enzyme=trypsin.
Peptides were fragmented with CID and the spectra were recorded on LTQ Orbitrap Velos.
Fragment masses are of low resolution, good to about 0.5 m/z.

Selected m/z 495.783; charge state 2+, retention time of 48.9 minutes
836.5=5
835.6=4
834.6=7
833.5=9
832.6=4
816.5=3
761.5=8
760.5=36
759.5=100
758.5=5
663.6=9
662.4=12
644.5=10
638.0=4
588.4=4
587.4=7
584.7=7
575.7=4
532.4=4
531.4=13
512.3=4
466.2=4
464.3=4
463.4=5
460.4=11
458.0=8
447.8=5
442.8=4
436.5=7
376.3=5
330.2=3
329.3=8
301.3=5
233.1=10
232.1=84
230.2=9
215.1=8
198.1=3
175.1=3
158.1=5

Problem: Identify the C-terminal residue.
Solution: Arginine, written R.

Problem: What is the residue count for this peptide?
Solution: The peptide is 7 residues long.

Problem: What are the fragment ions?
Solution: y1+ +R at 175.1, y2+ +G at 232.1, y6+ at 662.4, b1+ +(tmt)-V at 329.3, b4+ +MAL at 644.5, b5+ +D at 759.5, b6+ +G at 816.5, y2-NH3+ at 215.1, a1+ at 301.3, b2+ or y4+ at 460.4, y5+ or b3+ at 531.4, b5+ isotope at 760.5

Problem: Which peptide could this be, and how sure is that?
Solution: {"(tmt)-VMALDGR": "99%"}

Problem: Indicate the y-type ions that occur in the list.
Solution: y1, y2 and y6.

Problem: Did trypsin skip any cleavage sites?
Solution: No missed cleavages.

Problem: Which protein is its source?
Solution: Proteasome activator PA28 C-terminal domain-containing protein (PECAL_4P04800, A0A8J2SMR3), residues 25 to 31 (shared; other genes: 2).